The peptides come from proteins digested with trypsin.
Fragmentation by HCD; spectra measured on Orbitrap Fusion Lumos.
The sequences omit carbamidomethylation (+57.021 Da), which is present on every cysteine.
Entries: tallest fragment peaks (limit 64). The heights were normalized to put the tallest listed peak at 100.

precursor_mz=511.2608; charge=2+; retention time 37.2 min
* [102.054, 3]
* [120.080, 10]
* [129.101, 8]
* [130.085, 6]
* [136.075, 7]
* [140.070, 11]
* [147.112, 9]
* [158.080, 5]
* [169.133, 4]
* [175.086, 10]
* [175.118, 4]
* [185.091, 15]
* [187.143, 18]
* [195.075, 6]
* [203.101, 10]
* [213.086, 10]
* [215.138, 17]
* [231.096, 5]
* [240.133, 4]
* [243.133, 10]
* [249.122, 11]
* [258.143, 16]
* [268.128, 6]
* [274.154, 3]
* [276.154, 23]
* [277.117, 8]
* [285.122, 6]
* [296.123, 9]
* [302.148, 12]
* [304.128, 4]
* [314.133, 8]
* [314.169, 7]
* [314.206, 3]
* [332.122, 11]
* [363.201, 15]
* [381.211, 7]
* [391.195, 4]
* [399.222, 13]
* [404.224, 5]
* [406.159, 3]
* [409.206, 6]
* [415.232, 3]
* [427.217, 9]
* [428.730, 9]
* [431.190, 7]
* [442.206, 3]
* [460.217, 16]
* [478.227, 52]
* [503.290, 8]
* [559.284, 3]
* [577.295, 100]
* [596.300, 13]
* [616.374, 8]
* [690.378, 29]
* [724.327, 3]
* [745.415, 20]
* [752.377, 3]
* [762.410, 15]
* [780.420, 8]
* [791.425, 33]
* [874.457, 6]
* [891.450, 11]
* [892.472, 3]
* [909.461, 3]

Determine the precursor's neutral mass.
By the relation M = (m/z − 1.00728) × 2, M is 1020.507 Da.

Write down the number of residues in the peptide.
It contains 8 residues.

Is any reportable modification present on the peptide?
The answer is yes: oxidation on W6.

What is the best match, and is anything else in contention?
ETTIVW[Oxidation]EK (prob. 90%)

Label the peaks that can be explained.
577.295: y4; 478.227: y3; 791.425: y6; 690.378: y5; 276.154: y2; 187.143: internal TI-CO; 215.138: internal TI; 258.143: y2-H2O; 460.217: y3-H2O; 302.148: internal VW[Oxidation]; 332.122: internal W[Oxidation]E; 203.101: a2; 213.086: b2-H2O; 427.217: b4-H2O; 147.112: y1; 314.133: b3-H2O; 129.101: y1-H2O; 431.190: internal VW[Oxidation]E; 874.457: y7-H2O; 130.085: y1-NH3; 231.096: b2; 304.128: internal W[Oxidation]E-CO; 559.284: y4-H2O; 102.054: a1; 274.154: internal VW[Oxidation]-CO; 892.472: y7; 314.206: internal TIV; 415.232: internal IVW[Oxidation]

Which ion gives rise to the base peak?
The ion y4 accounts for m/z 577.295: the last 4 residues (VWEK), charge 1+.

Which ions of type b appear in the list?
b2.

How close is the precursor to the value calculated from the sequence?
The error is -5.6 ppm, given a calculated m/z of 511.2637.